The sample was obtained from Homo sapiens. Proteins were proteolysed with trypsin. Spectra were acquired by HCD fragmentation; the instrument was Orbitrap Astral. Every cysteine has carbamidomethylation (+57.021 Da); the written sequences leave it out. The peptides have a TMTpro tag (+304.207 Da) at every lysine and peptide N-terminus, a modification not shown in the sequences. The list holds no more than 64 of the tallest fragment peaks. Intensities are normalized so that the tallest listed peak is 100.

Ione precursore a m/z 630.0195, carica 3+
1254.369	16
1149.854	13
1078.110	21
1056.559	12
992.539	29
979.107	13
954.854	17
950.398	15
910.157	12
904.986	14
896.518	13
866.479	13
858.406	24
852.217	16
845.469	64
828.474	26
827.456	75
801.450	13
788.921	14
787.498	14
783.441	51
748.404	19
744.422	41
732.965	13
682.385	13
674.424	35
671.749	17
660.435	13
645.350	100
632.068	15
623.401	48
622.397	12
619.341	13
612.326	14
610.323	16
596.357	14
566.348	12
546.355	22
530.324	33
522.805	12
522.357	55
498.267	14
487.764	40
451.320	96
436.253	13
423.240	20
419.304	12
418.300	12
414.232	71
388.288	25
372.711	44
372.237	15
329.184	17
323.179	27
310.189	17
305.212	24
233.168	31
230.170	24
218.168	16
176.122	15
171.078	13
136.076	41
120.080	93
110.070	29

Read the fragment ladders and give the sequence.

The precursor appears at m/z 630.0195 with charge 3+; its neutral mass is 1887.037 Da.

With water plus a proton (19.018) as the starting point, the y ladder from the C-terminus reads:
y1 451.320: +432.302 = K(+304.21)
y2 522.357: +71.037 = A
y3 623.401: +101.044 = T
y4 783.441: +160.040 = C(+57.02)
y5 896.518: +113.077 = L/I
Last y ion to MH+: 991.53 = a gap of unknown composition

We read the b series from the N-terminus, starting from a proton (1.007):
b? 530.324: +529.317 = a gap that may be P + Q, after taking off the terminal +304.21 (this step gives no order)
b? 645.350: +115.026 = D
b? 744.422: +99.072 = V
b? 845.469: +101.047 = T
b? 992.539: +147.070 = F

That gives [529.317]DVTFLCTAK; these steps do not settle the rest. L is written for L/I.

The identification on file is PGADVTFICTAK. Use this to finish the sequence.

[TMTpro]-PGA weighs 529.318, for the gap of 529.317.
Whole peptide: calculated 1887.042 Da, measured 1887.037.

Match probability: 0.99
Peak assignments: [(120.080, "imm. F"), (305.212, "cleaved tag"), (451.320, "y1"), (522.357, "y2"), (530.324, "b3"), (623.401, "y3"), (645.350, "b4"), (744.422, "b5"), (783.441, "y4"), (827.456, "b6-H2O"), (845.469, "b6"), (896.518, "y5"), (992.539, "b7")]